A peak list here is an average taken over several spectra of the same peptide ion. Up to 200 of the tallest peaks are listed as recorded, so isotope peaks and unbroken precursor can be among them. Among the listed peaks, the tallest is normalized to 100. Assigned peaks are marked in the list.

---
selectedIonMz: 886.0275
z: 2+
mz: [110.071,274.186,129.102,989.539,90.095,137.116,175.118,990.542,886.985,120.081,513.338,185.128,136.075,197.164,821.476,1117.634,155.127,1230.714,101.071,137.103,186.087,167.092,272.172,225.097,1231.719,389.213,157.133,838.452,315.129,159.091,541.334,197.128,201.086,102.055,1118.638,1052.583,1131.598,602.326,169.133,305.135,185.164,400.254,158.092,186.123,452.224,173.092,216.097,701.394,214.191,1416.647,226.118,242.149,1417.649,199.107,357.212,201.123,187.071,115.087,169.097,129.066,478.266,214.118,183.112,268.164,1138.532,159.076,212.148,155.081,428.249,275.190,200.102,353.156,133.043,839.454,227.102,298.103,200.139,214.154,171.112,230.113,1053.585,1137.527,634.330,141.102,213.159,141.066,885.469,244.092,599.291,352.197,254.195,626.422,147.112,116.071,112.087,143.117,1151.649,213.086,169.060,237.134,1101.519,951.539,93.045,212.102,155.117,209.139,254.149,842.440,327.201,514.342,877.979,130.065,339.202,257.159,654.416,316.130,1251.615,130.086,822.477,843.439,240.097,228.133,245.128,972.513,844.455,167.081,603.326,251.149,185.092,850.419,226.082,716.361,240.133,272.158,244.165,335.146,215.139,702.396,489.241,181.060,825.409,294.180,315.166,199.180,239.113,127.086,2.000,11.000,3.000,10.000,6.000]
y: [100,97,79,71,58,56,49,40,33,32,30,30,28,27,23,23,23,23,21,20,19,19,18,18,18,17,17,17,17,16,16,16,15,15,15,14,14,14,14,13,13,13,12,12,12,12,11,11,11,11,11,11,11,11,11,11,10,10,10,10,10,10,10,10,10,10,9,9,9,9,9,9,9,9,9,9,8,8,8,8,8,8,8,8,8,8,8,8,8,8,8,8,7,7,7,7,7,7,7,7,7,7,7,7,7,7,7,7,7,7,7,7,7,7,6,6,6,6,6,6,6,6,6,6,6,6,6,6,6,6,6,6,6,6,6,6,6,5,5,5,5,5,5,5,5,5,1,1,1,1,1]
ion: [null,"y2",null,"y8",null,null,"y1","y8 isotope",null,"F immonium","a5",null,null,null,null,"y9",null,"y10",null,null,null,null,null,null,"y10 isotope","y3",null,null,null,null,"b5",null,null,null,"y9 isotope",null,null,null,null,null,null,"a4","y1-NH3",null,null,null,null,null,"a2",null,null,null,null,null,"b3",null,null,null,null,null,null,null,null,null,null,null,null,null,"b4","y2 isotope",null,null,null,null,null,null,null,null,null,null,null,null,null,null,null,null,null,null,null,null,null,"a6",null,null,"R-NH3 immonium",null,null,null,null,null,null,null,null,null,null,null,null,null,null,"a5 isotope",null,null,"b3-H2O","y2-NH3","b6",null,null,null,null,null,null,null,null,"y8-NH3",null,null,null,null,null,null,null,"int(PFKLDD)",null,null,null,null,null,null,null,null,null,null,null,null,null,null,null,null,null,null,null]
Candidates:
1. KIDAIIKPFKLDDVR [very high]
Monoisotopic mass: 1770.0404 Da; Intensity explained: 27%; Cleavages seen: 8 of 14; From protein: Nitrogen regulatory protein P-II 1 (glnB, P0A9Z1); Order not fixed by the main ion series: K1-D3, P8-D12

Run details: The specimen is from Escherichia coli. Peptide fragmentation: HCD.